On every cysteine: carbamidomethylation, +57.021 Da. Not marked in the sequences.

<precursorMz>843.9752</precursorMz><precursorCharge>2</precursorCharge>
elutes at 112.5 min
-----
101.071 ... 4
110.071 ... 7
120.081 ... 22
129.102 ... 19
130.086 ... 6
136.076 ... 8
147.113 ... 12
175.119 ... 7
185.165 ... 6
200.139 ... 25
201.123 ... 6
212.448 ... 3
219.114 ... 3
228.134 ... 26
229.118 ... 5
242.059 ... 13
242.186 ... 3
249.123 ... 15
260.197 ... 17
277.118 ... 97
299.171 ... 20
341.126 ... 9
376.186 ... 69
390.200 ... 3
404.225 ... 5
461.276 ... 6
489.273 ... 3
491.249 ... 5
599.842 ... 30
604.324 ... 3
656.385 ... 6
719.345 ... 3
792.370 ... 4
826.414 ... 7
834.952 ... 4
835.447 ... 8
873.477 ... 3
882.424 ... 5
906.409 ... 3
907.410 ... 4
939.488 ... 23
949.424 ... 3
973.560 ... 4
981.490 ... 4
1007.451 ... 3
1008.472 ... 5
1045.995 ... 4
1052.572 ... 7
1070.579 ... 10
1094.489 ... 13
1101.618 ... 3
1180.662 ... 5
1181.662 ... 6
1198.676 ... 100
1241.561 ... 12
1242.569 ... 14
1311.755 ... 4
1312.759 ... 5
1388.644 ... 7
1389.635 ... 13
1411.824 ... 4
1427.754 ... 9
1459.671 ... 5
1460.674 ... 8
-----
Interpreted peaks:
y1 147.113
y2 260.197
y8 973.560
y9 1101.618
y10 1198.676
y10^2+ 599.842
y11 1311.755
y11^2+ 656.385
b2 277.118
b3 376.186
b4 489.273
b12 1427.754
y1-H2O 129.102
y1-NH3 130.086
y2-H2O 242.186
y10-H2O 1180.662
y10-NH3 1181.662
a2 249.123
a4 461.276
internal SI 201.123
internal EV 229.118
imm Q 101.071
imm F 120.081
y11 13C 1312.759
Interpretation: FEVIPQSIRLEDLK (prob. 99%)
PTMs: none
Precursor error: +0.4 ppm
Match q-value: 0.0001
Source protein: Transmembrane 9 superfamily member 4 (Tm9sf4, Q8BH24)
Position in protein: 208-221
Precursor neutral mass: 1685.936 Da
Residues the ladder does not order: F1-E2, S7-D12

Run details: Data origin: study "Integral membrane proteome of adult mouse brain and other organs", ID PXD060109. The sample was taken from Mus musculus. The protein sample was treated with trypsin for digestion.